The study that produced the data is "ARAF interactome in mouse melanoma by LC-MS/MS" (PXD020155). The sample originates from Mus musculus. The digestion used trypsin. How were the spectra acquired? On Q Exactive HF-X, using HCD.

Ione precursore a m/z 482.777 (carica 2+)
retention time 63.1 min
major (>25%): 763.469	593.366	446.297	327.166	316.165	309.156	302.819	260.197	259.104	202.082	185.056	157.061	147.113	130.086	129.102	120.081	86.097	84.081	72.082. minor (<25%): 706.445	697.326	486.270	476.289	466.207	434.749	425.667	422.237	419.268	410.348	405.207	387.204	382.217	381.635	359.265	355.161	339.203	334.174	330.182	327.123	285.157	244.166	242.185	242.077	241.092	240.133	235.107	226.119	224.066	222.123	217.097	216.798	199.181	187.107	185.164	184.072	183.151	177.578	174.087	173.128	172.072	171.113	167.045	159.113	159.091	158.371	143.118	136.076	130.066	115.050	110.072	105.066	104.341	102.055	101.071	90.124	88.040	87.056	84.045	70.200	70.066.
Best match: SNGLFSVLK (almost certain)
Elemental formula: C44H73N11O13
Matched intensity: 63%
Species: Mus musculus
Order not shown by the fragments: S1-N2
Annotated peaks:
  72.08 Imm-V
  84.08 Imm-K-NH3
  86.10 Imm-L/I
  87.06 Imm-N
  120.08 Imm-F
  129.10 y1-H2O
  130.09 y1-NH3
  143.12 internal GL-CO
  147.11 y1
  159.11 internal SV-CO
  171.11 internal GL
  172.07 internal NG
  174.09 a2
  184.07 b2-H2O
  185.06 b2-NH3
  187.11 internal SV
  202.08 b2
  217.10 internal FS-H2O
  235.11 internal FS
  241.09 b3-H2O
  242.08 b3-NH3
  242.19 y2-H2O
  259.10 b3
  260.20 y2
  285.16 internal NGL
  316.17 internal FSV-H2O
  334.17 internal FSV
  355.16 b4-NH3
  359.27 y3
  446.30 y4
  593.37 y5
  706.45 y6
  763.47 y7